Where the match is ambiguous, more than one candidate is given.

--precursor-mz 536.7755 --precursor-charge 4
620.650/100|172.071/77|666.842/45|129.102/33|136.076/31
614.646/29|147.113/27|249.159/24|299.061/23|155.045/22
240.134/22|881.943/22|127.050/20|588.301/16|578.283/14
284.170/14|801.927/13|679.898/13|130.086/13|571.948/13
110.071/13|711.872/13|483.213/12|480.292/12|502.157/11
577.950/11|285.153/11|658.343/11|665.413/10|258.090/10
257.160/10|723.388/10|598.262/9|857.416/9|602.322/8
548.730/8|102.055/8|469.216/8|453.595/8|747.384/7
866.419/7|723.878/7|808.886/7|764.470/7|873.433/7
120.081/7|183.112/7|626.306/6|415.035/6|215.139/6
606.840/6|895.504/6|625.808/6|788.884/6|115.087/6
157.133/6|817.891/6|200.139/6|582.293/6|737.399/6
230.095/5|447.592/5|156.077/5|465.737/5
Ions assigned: y1 +K at 147.113, y2 +H at 284.170, y4 +PV at 480.292, y6 +GK at 665.413, y7 +V at 764.470, y8 +M at 895.504, y12 2+ at 679.898, y12 3+ at 453.595, y13 2+ +D at 737.399, y14 2+ +E at 801.927, y15 2+ +C(+57.02) at 881.943, y15 3+ at 588.301, y16 3+ +P at 620.650, y16 4+ at 465.737, y17 3+ +L at 658.343, b2 +GN at 172.071, b3 +L at 285.153, y1-H2O at 129.102, y1-NH3 at 130.086, y15-NH3 2+ at 873.433, b2-NH3 at 155.045, a3 at 257.160, internal-PC(+57.02)-CO at 230.095, internal-PC(+57.02) at 258.090, internal-PC(+57.02)ED at 502.157, immonium E at 102.055, immonium H at 110.071
Top candidate: GNLPC(+57.02)EDLRGHMVGKPVHK
Match confidence: 0.99
Mods: carbamidomethylation on C5; Monoisotopic mass: 2143.0779 Da; Precursor mass error: -2.3 ppm; Bonds covered: 12 of 18; Precursor neutral mass: 2143.073 Da; Order not fixed by the main ion series: G1-N2, L8-H11, G14-K15, P16-V17

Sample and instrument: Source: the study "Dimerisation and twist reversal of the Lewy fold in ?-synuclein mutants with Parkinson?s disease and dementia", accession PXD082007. The biological material was derived from Homo sapiens. The sample: material: brain; extract: sarkosyl-insoluble fraction; method: label-free LC-MS/MS, Q Exactive Plus. Proteolytic enzyme: trypsin. Fragmentation technique: HCD.